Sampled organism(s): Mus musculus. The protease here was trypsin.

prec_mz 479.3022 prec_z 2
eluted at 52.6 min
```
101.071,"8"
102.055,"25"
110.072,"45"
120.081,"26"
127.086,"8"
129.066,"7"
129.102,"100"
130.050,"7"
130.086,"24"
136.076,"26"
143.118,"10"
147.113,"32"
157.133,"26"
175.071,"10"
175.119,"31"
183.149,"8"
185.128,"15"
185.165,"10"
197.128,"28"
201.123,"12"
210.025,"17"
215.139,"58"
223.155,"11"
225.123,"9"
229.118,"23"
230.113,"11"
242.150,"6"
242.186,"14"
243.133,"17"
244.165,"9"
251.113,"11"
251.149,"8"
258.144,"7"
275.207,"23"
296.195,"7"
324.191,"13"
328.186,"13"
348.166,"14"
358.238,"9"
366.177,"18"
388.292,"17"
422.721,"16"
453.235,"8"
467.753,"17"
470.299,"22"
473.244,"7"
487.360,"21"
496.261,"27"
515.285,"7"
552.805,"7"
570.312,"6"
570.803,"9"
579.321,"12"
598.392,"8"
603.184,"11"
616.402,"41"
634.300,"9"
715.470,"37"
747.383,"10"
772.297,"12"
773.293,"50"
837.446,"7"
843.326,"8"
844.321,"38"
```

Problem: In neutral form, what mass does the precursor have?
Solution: 956.590 Da = 2 × (m/z − 1.00728).

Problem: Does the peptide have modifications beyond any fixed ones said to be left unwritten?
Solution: None to report.

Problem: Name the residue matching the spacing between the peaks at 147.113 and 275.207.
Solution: Gap of 128.094 observed, consistent with residue mass 128.095 for lysine (K).

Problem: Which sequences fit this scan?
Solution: ELVEVIKK
How sure: secure

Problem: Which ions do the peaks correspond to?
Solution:
* 147.113 = y1
* 275.207 = y2
* 388.292 = y3
* 487.360 = y4
* 616.402 = y5
* 715.470 = y6
* 358.238 = y6(2+)
* 243.133 = b2
* 570.312 = b5
* 129.102 = y1-18
* 130.086 = y1-17
* 598.392 = y5-18
* 225.123 = b2-18
* 324.191 = b3-18
* 453.235 = b4-18
* 102.055 = a1
* 215.139 = a2
* 470.299 = prec-18(2+)
* 328.186 = int(VEV)

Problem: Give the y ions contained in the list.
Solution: y1, y2, y3, y4, y5 and y6.